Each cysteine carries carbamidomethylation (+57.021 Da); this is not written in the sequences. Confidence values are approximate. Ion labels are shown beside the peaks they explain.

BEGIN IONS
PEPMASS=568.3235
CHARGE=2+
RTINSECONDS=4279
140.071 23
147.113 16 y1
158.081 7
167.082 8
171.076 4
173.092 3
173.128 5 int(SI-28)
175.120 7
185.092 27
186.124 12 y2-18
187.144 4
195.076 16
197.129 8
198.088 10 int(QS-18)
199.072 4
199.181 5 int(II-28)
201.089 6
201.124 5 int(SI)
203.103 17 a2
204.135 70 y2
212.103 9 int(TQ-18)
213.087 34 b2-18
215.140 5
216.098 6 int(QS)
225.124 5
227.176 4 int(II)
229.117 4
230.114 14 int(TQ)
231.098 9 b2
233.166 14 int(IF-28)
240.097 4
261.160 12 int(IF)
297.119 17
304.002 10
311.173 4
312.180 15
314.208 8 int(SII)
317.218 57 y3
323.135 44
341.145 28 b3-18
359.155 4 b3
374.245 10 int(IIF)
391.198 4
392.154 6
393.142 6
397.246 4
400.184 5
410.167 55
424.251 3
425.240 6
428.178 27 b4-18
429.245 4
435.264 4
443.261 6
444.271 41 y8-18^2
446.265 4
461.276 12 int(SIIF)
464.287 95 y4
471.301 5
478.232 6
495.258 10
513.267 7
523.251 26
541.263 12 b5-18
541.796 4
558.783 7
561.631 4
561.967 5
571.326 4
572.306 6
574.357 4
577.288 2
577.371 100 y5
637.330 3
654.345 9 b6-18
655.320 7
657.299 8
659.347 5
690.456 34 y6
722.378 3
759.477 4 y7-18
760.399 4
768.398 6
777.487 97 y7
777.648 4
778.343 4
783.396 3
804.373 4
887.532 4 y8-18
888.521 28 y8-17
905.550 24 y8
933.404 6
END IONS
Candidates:
1) ETQSIIFLGK | near certain
Formula: C52H86N12O16; Theoretical neutral mass: 1134.6285 Da; Matched intensity: 64%; Backbone bonds with an ion: 8 of 9; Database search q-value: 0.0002; Stretches of unproven order: E1-T2

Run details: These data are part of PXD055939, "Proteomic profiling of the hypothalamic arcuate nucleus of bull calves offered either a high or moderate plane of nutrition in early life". The sample was obtained from Bos taurus. Conditions of this sample: material: hypothalamic arcuate nucleus. The protease used was trypsin. Fragmentation by HCD; spectra measured on Q Exactive HF.